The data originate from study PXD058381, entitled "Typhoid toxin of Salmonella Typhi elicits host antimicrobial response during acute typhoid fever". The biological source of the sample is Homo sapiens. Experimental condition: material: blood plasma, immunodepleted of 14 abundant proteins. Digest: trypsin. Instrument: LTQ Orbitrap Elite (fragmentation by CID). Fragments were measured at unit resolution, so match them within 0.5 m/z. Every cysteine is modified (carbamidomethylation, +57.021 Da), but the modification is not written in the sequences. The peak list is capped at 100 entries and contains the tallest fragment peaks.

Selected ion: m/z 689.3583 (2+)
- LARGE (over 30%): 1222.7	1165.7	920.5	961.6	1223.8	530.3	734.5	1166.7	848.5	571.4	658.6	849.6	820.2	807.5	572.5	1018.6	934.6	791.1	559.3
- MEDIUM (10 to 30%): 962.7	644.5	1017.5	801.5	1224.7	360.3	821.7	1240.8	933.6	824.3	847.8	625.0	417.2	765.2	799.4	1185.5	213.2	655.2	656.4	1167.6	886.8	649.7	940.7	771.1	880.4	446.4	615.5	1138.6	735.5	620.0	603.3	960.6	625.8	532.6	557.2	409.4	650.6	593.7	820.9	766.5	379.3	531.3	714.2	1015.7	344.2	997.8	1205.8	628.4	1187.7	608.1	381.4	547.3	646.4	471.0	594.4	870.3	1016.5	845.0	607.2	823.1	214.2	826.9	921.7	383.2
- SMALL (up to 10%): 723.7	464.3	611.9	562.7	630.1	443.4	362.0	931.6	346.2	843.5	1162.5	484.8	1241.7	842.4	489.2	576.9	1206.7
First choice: GRFPLYNLGFGH 99%
Precursor error: +2.2 ppm
Intensity explained: 42%
Bonds covered: 10 of 11
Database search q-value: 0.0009
Protein match: Inter-alpha-trypsin inhibitor heavy chain H1 (ITIH1, P19827)
Protein positions: 426-437
Specificity: one end was not made by the enzyme
Order taken from the database: G1-R2
Fragment matches:
213.2  y2
214.2  b2
344.2  b3-NH3
360.3  y3
417.2  y4
530.3  y5
531.3  y5 isotope
571.4  b5
644.5  y6
734.5  b6
735.5  b6 isotope
807.5  y7
848.5  b7
920.5  y8
961.6  b8
962.7  b8 isotope
1017.5  y9
1018.6  b9
1165.7  b10
1166.7  b10 isotope
1222.7  b11
1223.8  b11 isotope